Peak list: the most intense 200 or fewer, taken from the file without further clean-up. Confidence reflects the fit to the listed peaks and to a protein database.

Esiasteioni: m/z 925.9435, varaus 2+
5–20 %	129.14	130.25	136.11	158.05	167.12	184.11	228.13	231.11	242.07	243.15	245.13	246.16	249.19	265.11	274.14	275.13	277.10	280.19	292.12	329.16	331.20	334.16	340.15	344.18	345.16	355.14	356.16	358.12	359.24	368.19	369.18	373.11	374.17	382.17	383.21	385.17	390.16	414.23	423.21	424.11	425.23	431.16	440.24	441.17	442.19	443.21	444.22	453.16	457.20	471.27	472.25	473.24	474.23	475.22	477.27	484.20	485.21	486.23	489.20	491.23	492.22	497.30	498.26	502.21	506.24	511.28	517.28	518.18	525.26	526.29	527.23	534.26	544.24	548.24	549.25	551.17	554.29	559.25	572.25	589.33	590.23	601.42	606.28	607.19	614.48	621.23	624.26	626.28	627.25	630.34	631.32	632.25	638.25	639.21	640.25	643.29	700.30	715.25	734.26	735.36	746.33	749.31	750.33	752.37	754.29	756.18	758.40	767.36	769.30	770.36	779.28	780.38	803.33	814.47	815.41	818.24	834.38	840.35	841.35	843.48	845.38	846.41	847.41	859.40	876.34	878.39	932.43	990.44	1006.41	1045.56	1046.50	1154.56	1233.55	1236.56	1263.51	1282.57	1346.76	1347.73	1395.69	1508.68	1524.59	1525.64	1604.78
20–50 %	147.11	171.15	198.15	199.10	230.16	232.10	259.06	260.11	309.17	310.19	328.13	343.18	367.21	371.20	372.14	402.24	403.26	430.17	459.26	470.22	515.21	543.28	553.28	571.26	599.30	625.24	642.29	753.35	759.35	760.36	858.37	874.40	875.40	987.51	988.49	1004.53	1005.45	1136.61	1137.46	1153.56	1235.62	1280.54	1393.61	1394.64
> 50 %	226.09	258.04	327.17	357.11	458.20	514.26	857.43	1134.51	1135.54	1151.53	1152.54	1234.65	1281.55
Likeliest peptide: TPQMIEFFSQQFGYK
Chance of being right: 0.99
Competing matches: n/a
Calculated mass: 1849.8709 Da
Precursor error: +0.8 ppm
Observed mass: 1849.872 Da
Peak identities:
* 147.11 = y1
* 310.19 = y2
* 367.21 = y3
* 514.26 = y4
* 642.29 = y5
* 770.36 = y6
* 857.43 = y7
* 1004.53 = y8
* 1151.53 = y9
* 1280.54 = y10
* 1393.61 = y11
* 875.40 = y14²⁺
* 199.10 = b2
* 327.17 = b3
* 458.20 = b4
* 571.26 = b5
* 700.30 = b6
* 847.41 = b7
* 129.14 = y1-H2O
* 292.12 = y2-H2O
* 752.37 = y6-H2O
* 753.35 = y6-NH3
* 840.35 = y7-NH3
* 309.17 = b3-H2O
* 440.24 = b4-H2O
* 441.17 = b4-NH3
* 553.28 = b5-H2O
* 171.15 = a2
* 430.17 = a4
* 543.28 = a5
* 136.11 = imm(Y)
* 459.26 = b4 M+1
* 572.25 = b5 M+1
* 643.29 = y5 M+1
* 754.29 = y6-NH3 M+1
* 858.37 = y7 M+1
* 1152.54 = y9 M+1

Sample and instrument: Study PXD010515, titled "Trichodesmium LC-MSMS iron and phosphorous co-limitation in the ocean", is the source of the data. The sample is from Trichodesmium erythraeum IMS101. Recorded for this sample: strain: IMS101. The digestion used trypsin. Spectra were acquired on Orbitrap Fusion. Expect fragment mass errors of up to 0.5 m/z.